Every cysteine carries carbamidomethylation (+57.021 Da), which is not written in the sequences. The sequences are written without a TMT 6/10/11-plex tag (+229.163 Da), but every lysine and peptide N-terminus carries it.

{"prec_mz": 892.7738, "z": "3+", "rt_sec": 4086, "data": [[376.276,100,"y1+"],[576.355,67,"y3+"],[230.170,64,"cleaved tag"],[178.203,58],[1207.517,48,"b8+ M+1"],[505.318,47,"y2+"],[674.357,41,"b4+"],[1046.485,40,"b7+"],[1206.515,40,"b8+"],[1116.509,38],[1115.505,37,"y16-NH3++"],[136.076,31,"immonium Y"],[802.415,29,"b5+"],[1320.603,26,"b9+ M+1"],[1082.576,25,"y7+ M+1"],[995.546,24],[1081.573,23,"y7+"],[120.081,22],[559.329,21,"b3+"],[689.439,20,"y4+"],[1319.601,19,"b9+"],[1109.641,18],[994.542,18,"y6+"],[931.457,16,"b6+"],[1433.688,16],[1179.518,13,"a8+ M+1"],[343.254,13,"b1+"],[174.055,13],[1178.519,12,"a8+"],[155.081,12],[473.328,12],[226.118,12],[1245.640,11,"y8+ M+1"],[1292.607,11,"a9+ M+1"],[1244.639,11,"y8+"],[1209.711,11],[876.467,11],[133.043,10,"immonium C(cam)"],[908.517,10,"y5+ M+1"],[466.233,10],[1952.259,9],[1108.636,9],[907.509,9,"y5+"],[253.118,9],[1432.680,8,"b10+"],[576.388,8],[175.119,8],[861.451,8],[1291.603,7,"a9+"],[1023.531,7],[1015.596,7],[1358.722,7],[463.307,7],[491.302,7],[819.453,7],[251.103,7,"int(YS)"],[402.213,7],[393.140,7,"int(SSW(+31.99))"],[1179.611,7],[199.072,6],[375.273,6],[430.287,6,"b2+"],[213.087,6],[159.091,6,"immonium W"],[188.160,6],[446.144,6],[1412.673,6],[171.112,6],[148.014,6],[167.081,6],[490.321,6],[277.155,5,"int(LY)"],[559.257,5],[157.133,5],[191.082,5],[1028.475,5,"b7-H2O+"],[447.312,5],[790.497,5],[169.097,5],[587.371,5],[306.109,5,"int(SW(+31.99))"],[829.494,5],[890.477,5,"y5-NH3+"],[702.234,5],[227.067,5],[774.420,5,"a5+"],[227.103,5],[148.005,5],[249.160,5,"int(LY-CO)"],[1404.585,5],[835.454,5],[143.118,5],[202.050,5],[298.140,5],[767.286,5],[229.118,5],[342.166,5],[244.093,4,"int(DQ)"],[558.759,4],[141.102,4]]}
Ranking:
  LSEDQEDCILYSSW(+31.99)LAEK [90%]
Mods: dioxidation on W14 | Monoisotopic mass: 2675.3042 Da | Cleavages seen: 17 of 17 | Protein: Murinoglobulin-1 (Mug1, P28665) | Position in protein: 627-644 | Species: Mus musculus | Neutral mass: 2675.300 Da

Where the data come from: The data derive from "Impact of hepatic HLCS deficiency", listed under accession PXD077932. Taxonomy: Mus musculus. The sample: run type: fraction series; material: liver; genotype: Hlcs floxed; time: 24 h fasted; tmt mix: eGFP-injected control and iCre-injected Hlcs liver knockout; fraction: 3. Enzyme: trypsin. MS2 spectra: HCD, acquired on Orbitrap Fusion Lumos.